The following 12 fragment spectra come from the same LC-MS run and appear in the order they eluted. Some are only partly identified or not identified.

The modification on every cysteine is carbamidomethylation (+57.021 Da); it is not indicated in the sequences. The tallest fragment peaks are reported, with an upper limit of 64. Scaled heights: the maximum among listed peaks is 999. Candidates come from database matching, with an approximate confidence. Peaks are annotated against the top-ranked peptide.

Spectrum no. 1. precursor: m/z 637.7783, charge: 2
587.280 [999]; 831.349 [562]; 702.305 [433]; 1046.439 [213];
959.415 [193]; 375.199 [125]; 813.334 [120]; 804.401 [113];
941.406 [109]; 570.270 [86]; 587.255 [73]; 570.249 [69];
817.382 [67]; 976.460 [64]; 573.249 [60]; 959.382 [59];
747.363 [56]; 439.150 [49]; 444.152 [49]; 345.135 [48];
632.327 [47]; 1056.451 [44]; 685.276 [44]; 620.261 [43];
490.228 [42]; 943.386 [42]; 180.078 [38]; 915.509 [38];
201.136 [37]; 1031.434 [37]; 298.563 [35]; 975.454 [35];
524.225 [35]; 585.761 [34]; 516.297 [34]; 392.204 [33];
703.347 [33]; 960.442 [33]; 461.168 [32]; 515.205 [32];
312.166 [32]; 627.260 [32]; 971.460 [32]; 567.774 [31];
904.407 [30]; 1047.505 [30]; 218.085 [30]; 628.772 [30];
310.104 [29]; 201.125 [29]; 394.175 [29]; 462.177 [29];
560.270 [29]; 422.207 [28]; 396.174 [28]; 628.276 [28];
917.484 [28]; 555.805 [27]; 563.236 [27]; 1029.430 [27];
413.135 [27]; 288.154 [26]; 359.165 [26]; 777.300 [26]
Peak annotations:
mz,ion
587.280,y5
831.349,y7
702.305,y6
1046.439,y9
959.415,y8
375.199,y3
813.334,y7-H2O
941.406,y8-H2O
570.249,y5-NH3
573.249,b5
685.276,y6-NH3
490.228,y4
515.205,y9-NH3++
628.772,prec-H2O++
201.125,a2
288.154,a3
Match: DISQEDPDEAR
Certainty: 99%
Other candidates: none
Theoretical neutral mass: 1273.5422 Da
Intensity explained: 62%
From protein: Succinate--CoA ligase [ADP-forming] subunit beta, mitochondrial (SPCC1620.08, O94415)
Location: 263-273
Species: Schizosaccharomyces pombe

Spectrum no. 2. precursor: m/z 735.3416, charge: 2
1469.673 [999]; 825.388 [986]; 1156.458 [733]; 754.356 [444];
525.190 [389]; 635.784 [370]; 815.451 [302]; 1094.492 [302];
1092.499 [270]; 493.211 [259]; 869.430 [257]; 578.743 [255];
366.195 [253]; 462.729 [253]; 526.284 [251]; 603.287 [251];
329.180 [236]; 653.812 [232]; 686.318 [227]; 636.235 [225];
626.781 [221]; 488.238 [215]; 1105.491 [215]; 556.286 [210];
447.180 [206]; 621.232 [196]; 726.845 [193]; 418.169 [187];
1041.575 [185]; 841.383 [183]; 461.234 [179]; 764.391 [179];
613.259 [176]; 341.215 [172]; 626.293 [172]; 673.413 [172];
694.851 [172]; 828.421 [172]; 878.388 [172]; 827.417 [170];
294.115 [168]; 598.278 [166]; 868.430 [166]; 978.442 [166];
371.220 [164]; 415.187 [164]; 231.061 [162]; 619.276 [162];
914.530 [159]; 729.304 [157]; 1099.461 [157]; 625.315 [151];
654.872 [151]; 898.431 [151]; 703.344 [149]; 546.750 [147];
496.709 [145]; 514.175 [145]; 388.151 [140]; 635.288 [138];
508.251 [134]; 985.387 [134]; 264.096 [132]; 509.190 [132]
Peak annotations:
mz,ion
825.388,y7
1156.458,y11
754.356,y6
493.211,y8++
578.743,y11++
603.287,y12-CH4SO++
626.781,y12-NH3++
1105.491,b11
978.442,y9-CH4SO
1099.461,y10
625.315,y5
703.344,prec-CH4SO++
635.288,y12++
Match: VTLGGGCAEM[+15.9949]LM[+15.9949]AK
Certainty: 99%
Other candidates: none
Theoretical neutral mass: 1468.6724 Da
Intensity explained: 28%
From protein: Probable T-complex protein 1 subunit beta (cct2, Q10147)
Location: 402-415
Species: Schizosaccharomyces pombe

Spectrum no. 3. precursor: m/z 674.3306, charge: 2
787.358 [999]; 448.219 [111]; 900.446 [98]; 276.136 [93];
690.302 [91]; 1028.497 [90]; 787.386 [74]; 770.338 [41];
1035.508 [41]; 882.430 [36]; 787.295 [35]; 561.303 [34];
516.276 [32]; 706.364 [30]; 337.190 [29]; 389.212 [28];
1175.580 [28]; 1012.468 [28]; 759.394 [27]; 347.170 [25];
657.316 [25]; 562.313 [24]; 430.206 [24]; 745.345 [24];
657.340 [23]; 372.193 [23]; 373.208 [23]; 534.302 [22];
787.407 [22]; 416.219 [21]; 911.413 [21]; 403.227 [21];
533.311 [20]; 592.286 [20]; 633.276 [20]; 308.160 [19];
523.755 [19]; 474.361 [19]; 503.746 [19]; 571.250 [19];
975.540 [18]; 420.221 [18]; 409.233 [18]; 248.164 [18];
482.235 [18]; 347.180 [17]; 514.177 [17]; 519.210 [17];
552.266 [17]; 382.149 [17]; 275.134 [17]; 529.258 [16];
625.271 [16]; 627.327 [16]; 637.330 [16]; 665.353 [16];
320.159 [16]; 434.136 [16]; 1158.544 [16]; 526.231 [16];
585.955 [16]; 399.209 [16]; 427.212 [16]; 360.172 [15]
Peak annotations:
mz,ion
787.358,y7
448.219,b4
900.446,y8
276.136,internal FQ
690.302,y6
1028.497,y9
770.338,y7-NH3
882.430,y8-H2O
561.303,b5
1175.580,y10
347.170,internal AFQ
430.206,b4-H2O
403.227,y3
633.276,y5
420.221,a4
514.177,internal PGDDE
320.159,b3
1158.544,y10-NH3
Match: TAFQIPGDDEVR
Certainty: 99%
Other candidates: none
Theoretical neutral mass: 1346.6466 Da
Intensity explained: 64%
From protein: Vacuolar transporter chaperone complex subunit 2 (vtc2, O13718)
Location: 368-379
Species: Schizosaccharomyces pombe

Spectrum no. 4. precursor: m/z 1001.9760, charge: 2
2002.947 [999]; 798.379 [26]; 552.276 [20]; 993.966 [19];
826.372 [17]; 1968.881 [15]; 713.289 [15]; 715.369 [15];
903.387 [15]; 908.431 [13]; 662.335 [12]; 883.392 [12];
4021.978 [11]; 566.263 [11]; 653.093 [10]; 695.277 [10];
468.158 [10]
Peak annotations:
mz,ion
2002.947,prec
798.379,a8
552.276,y10-NH3++
826.372,b8
713.289,b7
883.392,b9
695.277,b7-H2O
Match: STNGDTHLGGEDFDVALVR
Certainty: 60%
Other candidates: other (40%)

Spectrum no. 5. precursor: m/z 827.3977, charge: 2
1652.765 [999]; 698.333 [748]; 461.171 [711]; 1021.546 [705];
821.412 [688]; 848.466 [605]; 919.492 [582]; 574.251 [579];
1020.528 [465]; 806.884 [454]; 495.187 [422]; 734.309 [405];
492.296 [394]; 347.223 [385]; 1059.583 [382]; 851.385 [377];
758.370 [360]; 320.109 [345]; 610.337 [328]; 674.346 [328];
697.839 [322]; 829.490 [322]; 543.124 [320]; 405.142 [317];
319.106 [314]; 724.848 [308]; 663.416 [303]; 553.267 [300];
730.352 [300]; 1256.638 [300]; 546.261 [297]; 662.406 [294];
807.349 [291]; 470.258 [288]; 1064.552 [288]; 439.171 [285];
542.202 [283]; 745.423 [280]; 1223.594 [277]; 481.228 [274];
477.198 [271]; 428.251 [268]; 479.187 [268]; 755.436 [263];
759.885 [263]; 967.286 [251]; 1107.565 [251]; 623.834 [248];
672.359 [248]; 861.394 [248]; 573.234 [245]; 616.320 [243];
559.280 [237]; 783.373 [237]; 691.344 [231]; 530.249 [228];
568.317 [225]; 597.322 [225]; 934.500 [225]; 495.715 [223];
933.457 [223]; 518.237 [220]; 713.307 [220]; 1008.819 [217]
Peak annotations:
mz,ion
848.466,y8
919.492,y9
1020.528,y10
492.296,y4
319.106,b3
662.406,y6
1107.565,y11
783.373,y15-NH3++
Match: ASCIDSTADAAVVFAR
Certainty: 90%
Other candidates: none
Theoretical neutral mass: 1652.7828 Da
Intensity explained: 14%
From protein: rRNA 2'-O-methyltransferase fibrillarin (fib1, P35551)
Location: 254-269
Species: Schizosaccharomyces pombe

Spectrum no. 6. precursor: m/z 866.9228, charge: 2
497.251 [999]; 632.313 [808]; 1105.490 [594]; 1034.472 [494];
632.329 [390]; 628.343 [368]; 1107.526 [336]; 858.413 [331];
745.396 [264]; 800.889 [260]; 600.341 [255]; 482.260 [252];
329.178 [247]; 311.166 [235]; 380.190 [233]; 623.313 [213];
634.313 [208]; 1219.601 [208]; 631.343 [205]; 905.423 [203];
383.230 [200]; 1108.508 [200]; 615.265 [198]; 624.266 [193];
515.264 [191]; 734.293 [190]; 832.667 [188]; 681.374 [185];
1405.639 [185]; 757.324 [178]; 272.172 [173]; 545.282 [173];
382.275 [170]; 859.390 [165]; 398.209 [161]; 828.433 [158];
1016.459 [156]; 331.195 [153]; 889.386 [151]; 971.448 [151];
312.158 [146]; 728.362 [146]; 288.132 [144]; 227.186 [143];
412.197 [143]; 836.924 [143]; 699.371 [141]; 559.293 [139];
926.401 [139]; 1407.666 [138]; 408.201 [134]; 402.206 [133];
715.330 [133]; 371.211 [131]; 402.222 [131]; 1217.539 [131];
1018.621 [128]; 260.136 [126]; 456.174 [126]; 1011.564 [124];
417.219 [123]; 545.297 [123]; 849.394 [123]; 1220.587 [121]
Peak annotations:
mz,ion
497.251,b4-H2O
632.313,y5
1105.490,y9
1034.472,y8
628.343,b5
858.413,prec-NH3++
745.396,y6
800.889,y13-H2O++
329.178,b3
311.166,b3-H2O
905.423,y7
515.264,b4
681.374,b6-H2O
545.282,y4
828.433,b7
1016.459,y8-H2O
971.448,b8-NH3
312.158,b3-NH3
728.362,y6-NH3
288.132,internal TW
699.371,b6
417.219,y3
Match: NLTWIAECISQNQR
Certainty: 99%
Other candidates: none
Theoretical neutral mass: 1731.8363 Da
Intensity explained: 47%
From protein: V-type proton ATPase subunit d (vma6, O13753)
Location: 320-333
Species: Schizosaccharomyces pombe

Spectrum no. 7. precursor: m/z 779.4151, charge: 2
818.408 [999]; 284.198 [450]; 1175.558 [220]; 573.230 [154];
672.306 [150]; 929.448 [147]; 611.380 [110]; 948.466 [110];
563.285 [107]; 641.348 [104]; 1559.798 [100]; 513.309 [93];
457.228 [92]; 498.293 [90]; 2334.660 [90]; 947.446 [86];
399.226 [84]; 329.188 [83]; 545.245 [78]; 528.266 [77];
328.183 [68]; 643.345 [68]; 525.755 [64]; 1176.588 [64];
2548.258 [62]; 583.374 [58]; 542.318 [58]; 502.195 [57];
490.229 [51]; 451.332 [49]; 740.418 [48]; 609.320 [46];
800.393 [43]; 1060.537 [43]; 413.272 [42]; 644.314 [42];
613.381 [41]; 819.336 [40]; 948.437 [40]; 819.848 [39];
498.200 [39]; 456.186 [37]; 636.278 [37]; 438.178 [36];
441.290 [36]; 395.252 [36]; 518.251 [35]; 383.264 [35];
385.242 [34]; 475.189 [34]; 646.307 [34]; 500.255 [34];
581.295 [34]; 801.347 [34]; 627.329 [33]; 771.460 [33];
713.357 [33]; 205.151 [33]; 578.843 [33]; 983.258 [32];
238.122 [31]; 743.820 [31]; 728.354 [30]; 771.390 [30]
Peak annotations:
mz,ion
818.408,y8
284.198,b3
1175.558,y11
573.230,internal PGTMDA
929.448,y9-H2O
611.380,b6
563.285,y5
457.228,internal VDLE
498.293,b5
947.446,y9
502.195,internal PGTMD
740.418,b7
800.393,y8-H2O
1060.537,y10
383.264,b4
Match: AVLVDLEPGTMDAVK
Certainty: 90%
Other candidates: none
Theoretical neutral mass: 1556.8120 Da
Intensity explained: 51%
From protein: Tubulin beta chain (nda3, P05219)
Location: 63-77
Species: Schizosaccharomyces pombe

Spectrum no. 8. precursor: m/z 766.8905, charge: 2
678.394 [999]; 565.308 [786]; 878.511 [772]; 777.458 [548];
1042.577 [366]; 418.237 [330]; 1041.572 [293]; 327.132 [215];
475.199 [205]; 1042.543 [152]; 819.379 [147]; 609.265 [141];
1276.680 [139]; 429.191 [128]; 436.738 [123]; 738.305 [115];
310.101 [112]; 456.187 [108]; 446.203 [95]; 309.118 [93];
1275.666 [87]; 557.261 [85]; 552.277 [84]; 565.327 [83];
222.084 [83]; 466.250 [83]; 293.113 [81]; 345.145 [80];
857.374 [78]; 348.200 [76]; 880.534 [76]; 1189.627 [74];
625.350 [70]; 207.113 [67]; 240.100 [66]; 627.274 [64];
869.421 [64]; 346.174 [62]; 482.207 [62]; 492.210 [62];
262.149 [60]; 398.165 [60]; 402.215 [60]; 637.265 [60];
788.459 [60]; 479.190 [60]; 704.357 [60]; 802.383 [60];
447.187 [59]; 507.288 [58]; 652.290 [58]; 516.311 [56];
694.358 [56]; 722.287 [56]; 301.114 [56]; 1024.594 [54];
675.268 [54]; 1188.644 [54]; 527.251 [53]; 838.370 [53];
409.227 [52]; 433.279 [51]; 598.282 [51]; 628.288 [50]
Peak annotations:
mz,ion
678.394,y6
565.308,y5
878.511,y8
777.458,y7
1042.577,y9 isotope
418.237,y4
1041.572,y9
327.132,b3-H2O
738.305,b6-H2O
1275.666,y11
345.145,b3
240.100,b2-H2O
492.210,b4
262.149,y2
637.265,b5-H2O
1188.644,y10
838.370,b7-NH3
Match: EQSFYTVLFGVSR
Certainty: 99%
Other candidates: none
Theoretical neutral mass: 1531.7671 Da
Intensity explained: 57%
From protein: Probable citrate synthase, mitochondrial (cit1, Q10306)
Location: 435-447
Species: Schizosaccharomyces pombe

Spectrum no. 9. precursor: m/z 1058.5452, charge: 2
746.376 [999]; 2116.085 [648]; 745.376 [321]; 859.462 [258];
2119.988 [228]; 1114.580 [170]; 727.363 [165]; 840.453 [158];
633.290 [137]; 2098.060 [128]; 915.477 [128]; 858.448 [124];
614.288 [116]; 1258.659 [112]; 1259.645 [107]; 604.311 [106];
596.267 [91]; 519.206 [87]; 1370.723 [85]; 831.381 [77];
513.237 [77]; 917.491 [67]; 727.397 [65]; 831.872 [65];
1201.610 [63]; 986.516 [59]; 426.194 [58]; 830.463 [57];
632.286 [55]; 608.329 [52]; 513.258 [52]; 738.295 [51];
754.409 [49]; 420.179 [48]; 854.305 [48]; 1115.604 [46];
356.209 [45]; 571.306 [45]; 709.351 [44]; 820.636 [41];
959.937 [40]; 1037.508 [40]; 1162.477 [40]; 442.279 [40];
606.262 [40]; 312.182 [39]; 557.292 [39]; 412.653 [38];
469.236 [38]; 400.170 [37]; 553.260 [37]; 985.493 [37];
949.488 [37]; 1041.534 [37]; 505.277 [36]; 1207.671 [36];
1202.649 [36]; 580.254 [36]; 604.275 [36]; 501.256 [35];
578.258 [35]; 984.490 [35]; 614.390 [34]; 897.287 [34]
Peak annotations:
mz,ion
746.376,y6
2116.085,prec
745.376,b8
859.462,y7
1114.580,y10
727.363,b8-H2O
840.453,b9-H2O
915.477,b10
858.448,b9
614.288,b7-H2O
1258.659,y12
519.206,b6
1370.723,b15
1201.610,y11
830.463,a9
632.286,b7
985.493,b11-H2O isotope
984.490,b11-H2O
Match: TSSGADLLIGSPSAIPEEMLK
Certainty: 90%
Other candidates: none
Theoretical neutral mass: 2115.0769 Da
Intensity explained: 58%
From protein: Aspartate--tRNA ligase, mitochondrial (msd1, O94242)
Location: 577-597
Species: Schizosaccharomyces pombe

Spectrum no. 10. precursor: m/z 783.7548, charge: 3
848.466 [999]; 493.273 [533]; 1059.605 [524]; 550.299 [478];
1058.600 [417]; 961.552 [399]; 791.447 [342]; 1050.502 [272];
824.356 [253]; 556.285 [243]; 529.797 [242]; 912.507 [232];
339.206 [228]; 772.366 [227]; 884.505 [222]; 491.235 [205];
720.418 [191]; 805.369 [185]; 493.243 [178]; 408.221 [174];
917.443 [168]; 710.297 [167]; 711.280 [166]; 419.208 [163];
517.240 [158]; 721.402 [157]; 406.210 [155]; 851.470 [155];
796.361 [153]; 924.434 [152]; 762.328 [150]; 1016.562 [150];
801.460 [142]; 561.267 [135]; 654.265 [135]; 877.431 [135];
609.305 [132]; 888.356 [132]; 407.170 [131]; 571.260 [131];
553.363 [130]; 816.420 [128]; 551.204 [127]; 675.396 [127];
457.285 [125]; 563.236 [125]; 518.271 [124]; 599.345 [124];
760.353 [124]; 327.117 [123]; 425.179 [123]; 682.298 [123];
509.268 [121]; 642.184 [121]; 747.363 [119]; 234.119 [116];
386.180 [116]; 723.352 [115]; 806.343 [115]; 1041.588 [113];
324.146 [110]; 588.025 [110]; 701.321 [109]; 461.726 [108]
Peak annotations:
mz,ion
848.466,y9
493.273,y4
1059.605,y11 isotope
550.299,y5
1058.600,y11
961.552,y10
791.447,y8
1050.502,b11
529.797,y11++
720.418,y7
805.369,b8-H2O
710.297,b7
407.170,b3-H2O
425.179,b3
682.298,a7
806.343,b8-NH3
1041.588,y11-NH3
Match: NFYGGNGIVGAQIPLGAGIGFAQK
Certainty: 90%
Other candidates: none
Theoretical neutral mass: 2348.2277 Da
Intensity explained: 43%
From protein: Pyruvate dehydrogenase E1 component subunit alpha, mitochondrial (pda1, Q10489)
Location: 176-199
Species: Schizosaccharomyces pombe

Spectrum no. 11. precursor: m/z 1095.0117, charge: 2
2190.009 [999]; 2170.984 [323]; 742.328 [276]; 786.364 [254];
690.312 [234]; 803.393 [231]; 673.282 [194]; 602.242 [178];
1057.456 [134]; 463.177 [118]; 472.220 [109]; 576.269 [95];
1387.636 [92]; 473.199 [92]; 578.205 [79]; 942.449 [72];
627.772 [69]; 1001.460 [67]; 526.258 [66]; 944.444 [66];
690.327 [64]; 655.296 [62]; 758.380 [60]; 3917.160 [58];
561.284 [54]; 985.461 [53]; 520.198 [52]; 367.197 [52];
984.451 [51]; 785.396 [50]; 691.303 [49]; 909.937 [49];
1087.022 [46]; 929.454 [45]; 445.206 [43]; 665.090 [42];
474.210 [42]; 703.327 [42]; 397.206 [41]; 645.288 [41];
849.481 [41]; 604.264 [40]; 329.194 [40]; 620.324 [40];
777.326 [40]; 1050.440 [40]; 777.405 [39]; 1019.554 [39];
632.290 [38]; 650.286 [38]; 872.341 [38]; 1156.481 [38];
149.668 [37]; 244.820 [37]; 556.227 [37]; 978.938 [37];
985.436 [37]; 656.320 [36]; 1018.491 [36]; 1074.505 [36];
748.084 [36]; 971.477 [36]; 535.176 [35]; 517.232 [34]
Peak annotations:
mz,ion
742.328,y6
786.364,b7-NH3
690.312,b6
803.393,b7
673.282,b6-NH3
602.242,b5-NH3
1057.456,y9
472.220,b4-H2O
473.199,b4-NH3
942.449,y8
1001.460,b9-H2O
526.258,y4
655.296,y5
785.396,b7-H2O
397.206,y3
Match: QVFDEAISELDSLSEESYK
Certainty: 90%
Other candidates: none
Theoretical neutral mass: 2188.0059 Da
Intensity explained: 36%
From protein: Checkpoint signal transducer rad25 (rad25, P42657)
Location: 198-216
Species: Schizosaccharomyces pombe

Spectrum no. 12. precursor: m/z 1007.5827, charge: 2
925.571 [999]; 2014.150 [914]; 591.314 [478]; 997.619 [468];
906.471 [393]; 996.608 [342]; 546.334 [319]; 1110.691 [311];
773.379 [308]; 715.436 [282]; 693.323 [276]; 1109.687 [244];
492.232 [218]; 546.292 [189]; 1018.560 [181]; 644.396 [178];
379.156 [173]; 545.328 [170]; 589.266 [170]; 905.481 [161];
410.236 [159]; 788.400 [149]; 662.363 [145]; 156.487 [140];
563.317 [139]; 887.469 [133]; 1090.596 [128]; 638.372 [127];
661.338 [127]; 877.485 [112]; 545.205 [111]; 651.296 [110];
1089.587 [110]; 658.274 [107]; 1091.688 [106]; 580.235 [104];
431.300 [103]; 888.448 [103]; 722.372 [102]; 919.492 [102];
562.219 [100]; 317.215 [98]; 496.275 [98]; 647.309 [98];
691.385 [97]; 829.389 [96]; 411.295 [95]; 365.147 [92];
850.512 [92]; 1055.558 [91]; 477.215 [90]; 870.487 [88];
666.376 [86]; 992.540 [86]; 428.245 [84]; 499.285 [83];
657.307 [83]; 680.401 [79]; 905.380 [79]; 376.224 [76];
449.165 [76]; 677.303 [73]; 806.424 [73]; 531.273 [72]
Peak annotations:
mz,ion
925.571,y9
2014.150,prec
591.314,b5
996.608,y10
546.334,y11-H2O++
1110.691,y11 isotope
715.436,y7
1109.687,y11
1018.560,b9
644.396,y6
545.328,y5
905.481,b8
410.236,b4-H2O
563.317,a5
887.469,b8-H2O
1090.596,b10 isotope
1089.587,b10
1091.688,y11-H2O
888.448,b8-NH3
496.275,internal PIAVD
365.147,internal YSN
428.245,b4
Match: IVSQYSNLLAPIAVDAVLK
Certainty: 90%
Other candidates: none
Theoretical neutral mass: 2013.1510 Da
Intensity explained: 51%
From protein: T-complex protein 1 subunit delta (cct4, P50999)
Location: 162-180
Species: Schizosaccharomyces pombe

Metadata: Material from Schizosaccharomyces pombe 927 was analysed. The study identifies translational activators (Cbp7, Cbp8) and partners controlling Cytb and Cox1 synthesis in fission yeast mitochondria. cMyc-tagged Cbp7, Mrh5 and Ppr4 were immunoprecipitated from mitochondrial extracts, with an untagged wild type as control, and co-purifying proteins were identified by LC-MS/MS. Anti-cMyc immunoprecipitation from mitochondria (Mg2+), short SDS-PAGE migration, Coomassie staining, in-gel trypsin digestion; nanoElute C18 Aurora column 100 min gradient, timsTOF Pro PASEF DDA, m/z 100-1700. Experimental condition: material: mitochondria; extract: anti-cMyc immunoprecipitate. Protease: trypsin. What were the spectra measured on? timsTOF Pro.